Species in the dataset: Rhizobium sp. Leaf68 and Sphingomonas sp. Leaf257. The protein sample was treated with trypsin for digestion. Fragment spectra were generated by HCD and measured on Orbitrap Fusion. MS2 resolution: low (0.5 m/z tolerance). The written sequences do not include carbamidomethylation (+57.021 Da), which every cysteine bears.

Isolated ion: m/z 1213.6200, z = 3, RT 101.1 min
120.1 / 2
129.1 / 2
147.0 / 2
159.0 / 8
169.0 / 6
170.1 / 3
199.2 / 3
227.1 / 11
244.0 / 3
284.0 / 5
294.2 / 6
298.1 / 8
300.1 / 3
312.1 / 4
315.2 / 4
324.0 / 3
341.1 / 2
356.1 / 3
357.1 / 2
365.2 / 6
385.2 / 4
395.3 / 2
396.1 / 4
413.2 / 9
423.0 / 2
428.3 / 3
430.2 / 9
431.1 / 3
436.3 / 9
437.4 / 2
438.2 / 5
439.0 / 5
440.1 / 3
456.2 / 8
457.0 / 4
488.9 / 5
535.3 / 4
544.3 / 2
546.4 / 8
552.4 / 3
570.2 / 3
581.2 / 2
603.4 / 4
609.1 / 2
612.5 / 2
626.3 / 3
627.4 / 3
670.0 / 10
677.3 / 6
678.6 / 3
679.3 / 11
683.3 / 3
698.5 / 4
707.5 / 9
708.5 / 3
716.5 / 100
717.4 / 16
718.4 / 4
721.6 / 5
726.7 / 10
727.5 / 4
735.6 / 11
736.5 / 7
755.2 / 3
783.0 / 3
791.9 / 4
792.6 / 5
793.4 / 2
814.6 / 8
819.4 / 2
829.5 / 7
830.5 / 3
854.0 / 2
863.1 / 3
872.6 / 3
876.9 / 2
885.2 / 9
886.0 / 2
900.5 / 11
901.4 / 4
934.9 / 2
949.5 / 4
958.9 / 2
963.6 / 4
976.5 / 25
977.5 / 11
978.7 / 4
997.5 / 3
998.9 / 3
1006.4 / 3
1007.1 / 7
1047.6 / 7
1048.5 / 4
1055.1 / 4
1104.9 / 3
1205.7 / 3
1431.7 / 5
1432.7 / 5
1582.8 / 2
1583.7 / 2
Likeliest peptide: IRYLGPEAPEETLLWQDPVPEGTAPSDAAVAAFK
Confidence in the match: 99%
Mods: none; Explained intensity: 51%; Cleavages seen: 20 of 33
Peak annotations: 147.0 [y1 +K], 294.2 [y2 +F], 365.2 [y3 +A], 436.3 [y4 +A], 535.3 [y5 +V], 677.3 [y7 +AA], 976.5 [y10 +PSD], 1047.6 [y11 +A], 1205.7 [y13 +GT], 1431.7 [y15 +PE], 716.5 [y15(2+)], 814.6 [y17(2+) +PV], 546.4 [b4], 603.4 [b5 +G], 829.5 [b7 +PE], 900.5 [b8 +A], 679.3 [b12(2+)], 735.6 [b13(2+) +L], 1582.8 [b14 +L], 885.2 [b15(2+) +W], 1055.1 [b18(2+) +QDP], 129.1 [y1-H2O], 707.5 [y15-H2O(2+)], 670.0 [b12-H2O(2+)], 120.1 [imm F], 437.4 [y4 iso1], 830.5 [b7 iso1], 901.4 [b8 iso1], 977.5 [y10 iso1], 1048.5 [y11 iso1], 1583.7 [b14 iso1]